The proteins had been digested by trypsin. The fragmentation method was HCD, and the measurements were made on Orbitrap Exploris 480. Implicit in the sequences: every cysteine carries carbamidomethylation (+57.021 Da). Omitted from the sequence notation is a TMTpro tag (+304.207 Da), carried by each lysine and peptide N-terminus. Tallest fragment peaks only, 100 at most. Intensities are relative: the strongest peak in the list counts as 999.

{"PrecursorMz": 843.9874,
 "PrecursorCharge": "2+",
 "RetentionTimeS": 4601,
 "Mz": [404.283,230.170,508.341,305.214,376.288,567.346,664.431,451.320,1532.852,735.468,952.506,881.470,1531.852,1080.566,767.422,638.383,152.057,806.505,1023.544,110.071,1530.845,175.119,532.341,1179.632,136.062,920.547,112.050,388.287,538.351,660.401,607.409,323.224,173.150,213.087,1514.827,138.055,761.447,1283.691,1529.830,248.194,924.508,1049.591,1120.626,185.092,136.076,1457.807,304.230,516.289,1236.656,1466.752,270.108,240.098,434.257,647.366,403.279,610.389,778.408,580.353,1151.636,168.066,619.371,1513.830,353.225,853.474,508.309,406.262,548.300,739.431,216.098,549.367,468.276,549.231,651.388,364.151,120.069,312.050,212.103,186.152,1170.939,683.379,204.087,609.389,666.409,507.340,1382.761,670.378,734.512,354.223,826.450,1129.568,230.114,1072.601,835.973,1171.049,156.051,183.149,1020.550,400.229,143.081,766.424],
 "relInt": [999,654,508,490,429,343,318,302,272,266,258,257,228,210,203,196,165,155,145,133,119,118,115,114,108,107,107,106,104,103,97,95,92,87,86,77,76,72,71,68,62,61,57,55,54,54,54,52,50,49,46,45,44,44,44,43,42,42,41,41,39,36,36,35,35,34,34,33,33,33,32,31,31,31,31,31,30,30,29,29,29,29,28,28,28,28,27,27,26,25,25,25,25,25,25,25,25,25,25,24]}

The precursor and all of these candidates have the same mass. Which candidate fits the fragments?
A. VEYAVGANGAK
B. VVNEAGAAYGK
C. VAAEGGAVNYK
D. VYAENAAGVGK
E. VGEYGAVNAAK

The answer is D, VYAENAAGVGK.

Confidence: confident, 99%
Fragment ions:
mz,ion
404.283,b(1)+
508.341,y(2)+
305.214,cleaved tag
376.288,a(1)+
567.346,b(2)+
664.431,y(4)+
451.320,y(1)+
735.468,y(5)+
952.506,b(6)+
881.470,b(5)+
1080.566,b(8)+
767.422,b(4)+
638.383,b(3)+
806.505,y(6)+
1023.544,b(7)+
1179.632,b(9)+
920.547,y(7)+
607.409,y(3)+
1283.691,y(10)+
924.508,a(6)+
1049.591,y(8)+
1120.626,y(9)+
136.076,imm. Y
516.289,y(8)-H2O++
1236.656,b(10)+
610.389,a(3)+
1151.636,a(9)+
853.474,a(5)+
739.431,a(4)+
364.151,int YAE
143.081,int AA